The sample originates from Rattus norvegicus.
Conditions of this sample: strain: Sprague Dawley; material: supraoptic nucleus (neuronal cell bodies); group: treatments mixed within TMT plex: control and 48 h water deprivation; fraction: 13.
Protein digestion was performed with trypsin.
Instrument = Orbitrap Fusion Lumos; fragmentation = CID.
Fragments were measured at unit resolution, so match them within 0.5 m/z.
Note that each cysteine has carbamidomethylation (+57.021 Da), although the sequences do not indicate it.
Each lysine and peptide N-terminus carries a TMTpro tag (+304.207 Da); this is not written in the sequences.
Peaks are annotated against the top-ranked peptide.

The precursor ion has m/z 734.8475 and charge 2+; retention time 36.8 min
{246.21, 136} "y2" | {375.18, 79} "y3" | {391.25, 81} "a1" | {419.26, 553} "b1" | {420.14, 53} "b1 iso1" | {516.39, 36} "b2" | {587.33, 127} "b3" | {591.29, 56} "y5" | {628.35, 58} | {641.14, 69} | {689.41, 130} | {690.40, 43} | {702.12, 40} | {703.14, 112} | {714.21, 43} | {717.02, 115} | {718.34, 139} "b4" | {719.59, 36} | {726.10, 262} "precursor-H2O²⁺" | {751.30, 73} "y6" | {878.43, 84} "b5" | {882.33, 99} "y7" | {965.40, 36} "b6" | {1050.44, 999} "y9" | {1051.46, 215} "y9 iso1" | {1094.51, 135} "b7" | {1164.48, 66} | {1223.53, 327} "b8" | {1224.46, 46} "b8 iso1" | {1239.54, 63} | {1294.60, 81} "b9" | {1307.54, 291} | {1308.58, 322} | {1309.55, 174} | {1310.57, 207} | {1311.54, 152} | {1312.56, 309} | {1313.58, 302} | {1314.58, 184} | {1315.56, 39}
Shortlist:
* NPAMCSEEAR, 0.99
Modified residues: only the fixed ones; Theoretical neutral mass: 1467.6771 Da; Backbone bonds with an ion: 9 of 9